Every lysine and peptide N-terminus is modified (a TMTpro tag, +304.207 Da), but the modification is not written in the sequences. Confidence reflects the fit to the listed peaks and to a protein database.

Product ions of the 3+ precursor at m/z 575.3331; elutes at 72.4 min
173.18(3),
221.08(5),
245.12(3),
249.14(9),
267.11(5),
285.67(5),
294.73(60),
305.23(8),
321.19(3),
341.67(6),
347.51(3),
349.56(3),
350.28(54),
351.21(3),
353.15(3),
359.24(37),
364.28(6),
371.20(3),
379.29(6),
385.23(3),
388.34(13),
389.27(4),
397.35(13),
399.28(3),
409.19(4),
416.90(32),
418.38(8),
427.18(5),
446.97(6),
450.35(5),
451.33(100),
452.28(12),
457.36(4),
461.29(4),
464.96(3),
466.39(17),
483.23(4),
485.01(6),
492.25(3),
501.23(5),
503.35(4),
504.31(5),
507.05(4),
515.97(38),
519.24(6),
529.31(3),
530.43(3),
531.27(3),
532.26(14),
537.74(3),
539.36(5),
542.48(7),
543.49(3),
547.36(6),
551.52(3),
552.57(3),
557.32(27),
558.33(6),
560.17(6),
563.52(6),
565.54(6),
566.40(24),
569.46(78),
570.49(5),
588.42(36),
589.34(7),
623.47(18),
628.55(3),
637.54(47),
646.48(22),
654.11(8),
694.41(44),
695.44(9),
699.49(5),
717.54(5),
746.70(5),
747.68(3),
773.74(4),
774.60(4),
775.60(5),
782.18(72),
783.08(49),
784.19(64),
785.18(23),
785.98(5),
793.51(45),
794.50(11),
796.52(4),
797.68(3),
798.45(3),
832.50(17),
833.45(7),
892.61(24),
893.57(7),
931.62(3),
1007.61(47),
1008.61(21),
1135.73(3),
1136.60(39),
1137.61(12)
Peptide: LFEVVDEHK
Estimated confidence: secure, 99%
Modifications: only the fixed ones
Elemental formula: C67[13C]14H128N14[15N]4O22
Mass error: -1.6 ppm
Intensity explained: 51%
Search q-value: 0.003
Observed mass: 1722.977 Da
Fragment ions: y1 451.33; y2 588.42; y2^2+ 294.73; y3 717.54; y3^2+ 359.24; y4 832.50; y4^2+ 416.90; y5 931.62; y5^2+ 466.39; y6^2+ 515.97; b1 418.38; b2 565.54; b3 694.41; b4 793.51; b4^2+ 397.35; b5 892.61; b6 1007.61; b7 1136.60; b8^2+ 637.54; y3-H2O 699.49; b2-H2O 547.36; b4-H2O^2+ 388.34; y1 isotope 452.28; y2 isotope 589.34; b3 isotope 695.44; b4 isotope 794.50; y4 isotope 833.45; b5 isotope 893.57; b6 isotope 1008.61; b7 isotope 1137.61

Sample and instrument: This one is from Drosophila melanogaster. The peptides result from digestion with trypsin. Mass spectrometer Orbitrap Fusion Lumos, fragmentation CID. MS2 resolution: low (0.5 m/z tolerance).